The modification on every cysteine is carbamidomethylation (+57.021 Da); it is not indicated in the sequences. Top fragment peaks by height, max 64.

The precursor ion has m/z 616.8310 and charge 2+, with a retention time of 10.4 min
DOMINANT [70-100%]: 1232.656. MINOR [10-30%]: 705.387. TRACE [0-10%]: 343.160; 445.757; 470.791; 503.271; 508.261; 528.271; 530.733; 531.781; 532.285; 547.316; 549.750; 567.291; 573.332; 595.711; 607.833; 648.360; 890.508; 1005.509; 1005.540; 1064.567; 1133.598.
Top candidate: VAGDGKGTTLTGR
Chance of being right: 0.99
Chemical formula: C50H89N17O19
Precursor error: -3.7 ppm
Cleavages seen: 7 of 12
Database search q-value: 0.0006
Source protein: DUF2490 domain-containing protein (CCNA_01347, A0A0H3C723)
Position in protein: 126-138
Species: Caulobacter vibrioides
Order taken from the database: G5-K6, T9-R13
Assignments:
- 1232.656: prec
- 705.387: y7
- 567.291: y12^2+
- 445.757: y9^2+
- 607.833: prec-H2O^2+
- 1133.598: y12
- 547.316: y5
- 890.508: y9
- 531.781: y11^2+
- 343.160: b4
- 503.271: y10^2+
- 648.360: y6
- 528.271: b6
- 1005.540: y10

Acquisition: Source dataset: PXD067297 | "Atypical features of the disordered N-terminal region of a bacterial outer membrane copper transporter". organism=Caulobacter vibrioides NA1000. Recorded for this sample: strain: NA1000; medium: PYE. The proteins had been digested by trypsin. MS/MS acquired on timsTOF Pro.